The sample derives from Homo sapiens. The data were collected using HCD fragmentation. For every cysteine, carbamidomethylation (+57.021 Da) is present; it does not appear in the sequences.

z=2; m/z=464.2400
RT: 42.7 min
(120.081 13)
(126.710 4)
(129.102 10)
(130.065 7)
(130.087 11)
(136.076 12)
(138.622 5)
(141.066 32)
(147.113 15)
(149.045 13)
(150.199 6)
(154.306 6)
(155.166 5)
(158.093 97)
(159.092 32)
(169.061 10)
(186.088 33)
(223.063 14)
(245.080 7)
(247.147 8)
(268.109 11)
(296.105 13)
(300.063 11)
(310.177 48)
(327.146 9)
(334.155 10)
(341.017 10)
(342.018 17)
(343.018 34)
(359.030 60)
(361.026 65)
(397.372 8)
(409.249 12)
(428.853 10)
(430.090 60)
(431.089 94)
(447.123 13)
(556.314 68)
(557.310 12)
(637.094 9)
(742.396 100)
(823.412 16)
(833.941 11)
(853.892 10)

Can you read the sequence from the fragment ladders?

Precursor at m/z 464.2400 and 2+, hence neutral mass 926.465 Da.

Starting from water plus a proton (19.018), the y series reads from the C-terminus:
y1 147.113: +128.095 = K
y2 310.177: +163.064 = Y
y3 409.249: +99.072 = V
y4 556.314: +147.065 = F
y5 742.396: +186.082 = W
Whole peptide (MH+) minus the last y ion: 185.08 = tentatively A + N, or G + Q, order unknown

Putting the steps together: {185.08}WFVYK. This is not a full sequence.

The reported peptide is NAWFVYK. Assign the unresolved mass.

NA accounts for the 185.08 gap (calc. 185.080).
Its calculated mass is 926.465 Da, and the precursor gives 926.465.

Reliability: secure
Labelled peaks: F immonium (120.081), y1-H2O (129.102), y1-NH3 (130.087), Y immonium (136.076), y1 (147.113), a2 (158.093), W immonium (159.092), b2-NH3 (169.061), b2 (186.088), internal-FV (247.147), y2 (310.177), internal-WF (334.155), y3 (409.249), y4 (556.314), y5 (742.396)